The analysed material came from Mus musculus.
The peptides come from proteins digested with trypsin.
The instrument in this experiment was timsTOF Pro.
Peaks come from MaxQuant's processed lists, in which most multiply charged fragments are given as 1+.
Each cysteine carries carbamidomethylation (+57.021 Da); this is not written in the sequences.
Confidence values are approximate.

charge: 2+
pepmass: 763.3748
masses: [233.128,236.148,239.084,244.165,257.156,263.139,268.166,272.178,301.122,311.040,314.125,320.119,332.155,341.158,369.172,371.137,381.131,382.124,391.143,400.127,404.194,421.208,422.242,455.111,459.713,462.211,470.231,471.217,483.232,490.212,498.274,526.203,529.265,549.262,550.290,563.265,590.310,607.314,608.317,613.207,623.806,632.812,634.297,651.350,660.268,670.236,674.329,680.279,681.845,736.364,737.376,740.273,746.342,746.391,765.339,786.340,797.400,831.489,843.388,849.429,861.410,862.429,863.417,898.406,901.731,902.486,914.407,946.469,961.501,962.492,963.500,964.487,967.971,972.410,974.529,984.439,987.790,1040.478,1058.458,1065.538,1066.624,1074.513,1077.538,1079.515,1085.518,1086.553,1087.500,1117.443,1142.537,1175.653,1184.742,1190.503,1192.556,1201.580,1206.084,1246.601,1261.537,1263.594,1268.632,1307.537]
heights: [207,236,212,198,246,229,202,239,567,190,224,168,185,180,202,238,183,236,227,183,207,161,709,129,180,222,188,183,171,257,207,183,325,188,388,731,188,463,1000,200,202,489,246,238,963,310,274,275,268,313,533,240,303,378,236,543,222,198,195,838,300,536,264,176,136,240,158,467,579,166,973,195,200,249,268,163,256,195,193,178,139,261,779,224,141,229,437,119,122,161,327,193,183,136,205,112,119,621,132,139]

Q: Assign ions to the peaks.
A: 263.14 = b2, 404.19 = int. QFQ, 422.24 = y3, 550.29 = y4, 563.27 = b4, 607.31 = y5, 623.81 = y10-NH3++, 660.27 = b5-NH3, 681.85 = y11++, 736.36 = y6, 946.47 = y8-NH3, 963.50 = y8, 1077.54 = y9, 1087.50 = b9-NH3, 1246.60 = y10-NH3, 1263.59 = y10

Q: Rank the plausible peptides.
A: YVWNNLEGQFQK [99%]

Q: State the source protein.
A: Probable cation-transporting ATPase 13A4 (Atp13a4, Q5XF90), residues 139 to 150.

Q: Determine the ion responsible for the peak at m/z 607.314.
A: The peak at m/z 607.314 belongs to y5, i.e. the last 5 residues (GQFQK), charge 1+.

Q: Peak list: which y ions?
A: y3, y4, y5, y6, y8, y9, y10 and y11.

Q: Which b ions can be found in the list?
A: b2 and b4.